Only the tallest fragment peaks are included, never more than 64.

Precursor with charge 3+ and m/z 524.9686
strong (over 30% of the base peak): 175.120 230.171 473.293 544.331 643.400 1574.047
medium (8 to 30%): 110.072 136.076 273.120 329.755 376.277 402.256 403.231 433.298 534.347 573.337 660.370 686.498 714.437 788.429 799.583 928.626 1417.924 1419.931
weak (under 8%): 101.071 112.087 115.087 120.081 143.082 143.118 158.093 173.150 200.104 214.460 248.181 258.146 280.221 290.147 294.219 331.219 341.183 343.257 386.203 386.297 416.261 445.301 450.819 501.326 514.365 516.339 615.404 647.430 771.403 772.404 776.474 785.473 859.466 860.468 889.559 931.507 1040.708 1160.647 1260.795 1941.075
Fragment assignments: 544.331 (b4) | 643.400 (b5) | 175.120 (y1) | 230.171 (whole tag) | 473.293 (b3) | 660.370 (y6) | 714.437 (b6) | 573.337 (y5) | 403.231 (y3) | 788.429 (y7) | 402.256 (b2) | 273.120 (y2-NH3) | 101.071 (immonium Q) | 386.203 (y3-NH3) | 516.339 (a4) | 158.093 (y1-NH3) | 115.087 (internal AA-CO) | 258.146 (internal SGI) | 200.104 (internal AQ) | 290.147 (y2) | 143.082 (internal AA) | 331.219 (b1) | 445.301 (a3) | 615.404 (a5) | 785.473 (b7) | 112.087 (immonium R-NH3) | 771.403 (y7-NH3) | 859.466 (y8)
Rank 1: [+229.1629]-TAAAVAAQSGILDR
Confidence: 0.99
Competing matches: none
Monoisotopic mass: 1571.8834 Da | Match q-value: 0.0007

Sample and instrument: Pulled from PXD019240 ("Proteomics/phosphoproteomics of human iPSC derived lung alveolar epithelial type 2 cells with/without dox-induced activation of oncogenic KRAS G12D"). The sample originates from Homo sapiens. Proteolysis was carried out with trypsin. Instrument of acquisition: Q Exactive HF-X. Charge deconvolution was applied to those fragments whose charge was readable.